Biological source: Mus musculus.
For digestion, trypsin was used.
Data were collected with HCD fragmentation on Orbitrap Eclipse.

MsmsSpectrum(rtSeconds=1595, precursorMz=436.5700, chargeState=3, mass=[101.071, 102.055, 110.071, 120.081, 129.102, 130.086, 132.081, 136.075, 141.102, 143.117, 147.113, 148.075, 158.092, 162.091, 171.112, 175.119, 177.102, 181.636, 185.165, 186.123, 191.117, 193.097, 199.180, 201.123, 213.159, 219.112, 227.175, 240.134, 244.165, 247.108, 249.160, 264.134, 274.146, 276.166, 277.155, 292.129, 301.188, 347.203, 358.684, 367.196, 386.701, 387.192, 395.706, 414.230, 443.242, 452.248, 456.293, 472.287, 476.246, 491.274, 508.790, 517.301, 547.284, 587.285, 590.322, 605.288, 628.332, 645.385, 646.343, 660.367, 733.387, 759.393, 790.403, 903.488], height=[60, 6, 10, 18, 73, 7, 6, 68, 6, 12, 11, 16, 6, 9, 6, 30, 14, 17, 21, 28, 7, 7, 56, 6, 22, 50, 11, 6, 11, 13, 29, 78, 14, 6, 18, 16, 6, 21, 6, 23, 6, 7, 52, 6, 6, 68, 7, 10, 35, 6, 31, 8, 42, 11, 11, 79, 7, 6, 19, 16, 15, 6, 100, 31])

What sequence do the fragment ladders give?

The precursor is at m/z 436.5700, its charge is 3+, and its neutral mass is 1306.688 Da.

y fragments, read from the C-terminus, starting with one water and one proton (19.018):
y1 175.119: +156.101 = R
y2 276.166: +101.047 = T
y3 347.203: +71.037 = A
y4 476.246: +129.043 = E
y5 605.288: +129.042 = E
y6 733.387: +128.099 = K
y7 790.403: +57.016 = G
y8 903.488: +113.085 = L/I
From the last y ion up to MH+: 404.21 = an unresolved gap

Putting the steps together: [404.21]LGKEEATR. This is not a full sequence. I and L are not distinguished.

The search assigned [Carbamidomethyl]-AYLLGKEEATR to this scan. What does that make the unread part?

[Carbamidomethyl]-AYL accounts for the 404.21 gap (calc. 404.206).
The whole peptide comes to 1306.688 Da, against 1306.688 measured.

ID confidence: probable
Annotation:
101.071 → a1
102.055 → Imm-E
136.075 → Imm-Y
143.117 → internal LG-CO
158.092 → y1-NH3
171.112 → internal LG
175.119 → y1
186.123 → internal GK
199.180 → internal LL-CO
227.175 → internal LL
249.160 → internal YL-CO
264.134 → a2
276.166 → y2
277.155 → internal YL
292.129 → b2
347.203 → y3
358.684 → y6-NH3^2
367.196 → y6^2
386.701 → y7-H2O^2
387.192 → y7-NH3^2
395.706 → y7^2
443.242 → y8-H2O^2
452.248 → y8^2
476.246 → y4
508.790 → y9^2
590.322 → y10^2
605.288 → y5
733.387 → y6
790.403 → y7
903.488 → y8